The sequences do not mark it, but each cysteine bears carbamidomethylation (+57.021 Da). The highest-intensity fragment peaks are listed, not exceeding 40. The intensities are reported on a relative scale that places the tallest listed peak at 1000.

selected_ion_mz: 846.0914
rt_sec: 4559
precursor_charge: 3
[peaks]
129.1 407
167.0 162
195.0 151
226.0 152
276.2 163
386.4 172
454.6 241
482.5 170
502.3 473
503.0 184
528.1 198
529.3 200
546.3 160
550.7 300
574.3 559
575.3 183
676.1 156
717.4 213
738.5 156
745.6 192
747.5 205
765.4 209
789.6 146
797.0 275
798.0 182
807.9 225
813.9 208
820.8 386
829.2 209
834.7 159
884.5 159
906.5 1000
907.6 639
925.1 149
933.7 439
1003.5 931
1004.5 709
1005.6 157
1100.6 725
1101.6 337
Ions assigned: 738.5 y7 | 906.5 y9 | 1003.5 y10 | 502.3 y10²⁺ | 1100.6 y11 | 550.7 y11²⁺ | 820.8 y16²⁺ | 933.7 y18²⁺ | 276.2 b2 | 574.3 b5 | 884.5 y18-H3PO4²⁺ | 546.3 y5-H2O or a5 | 813.9 prec-H3PO4³⁺ | 575.3 b5 isotope | 907.6 y9 isotope | 1004.5 y10 isotope | 1101.6 y11 isotope
Top hit: KFQAVPKPTSNAS[Phospho]PPPASSGFNAR [0.75]; else KFQAVPKPTS[Phospho]NASPPPASSGFNAR [0.10]
Organism: Saccharomyces cerevisiae
Measured neutral mass: 2535.252 Da

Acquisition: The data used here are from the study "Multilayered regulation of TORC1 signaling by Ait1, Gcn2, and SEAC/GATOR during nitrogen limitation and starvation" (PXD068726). Material from Saccharomyces cerevisiae was analysed. The digesting enzyme was trypsin. Measured on Orbitrap Fusion Lumos. MS2 resolution: low (0.5 m/z tolerance).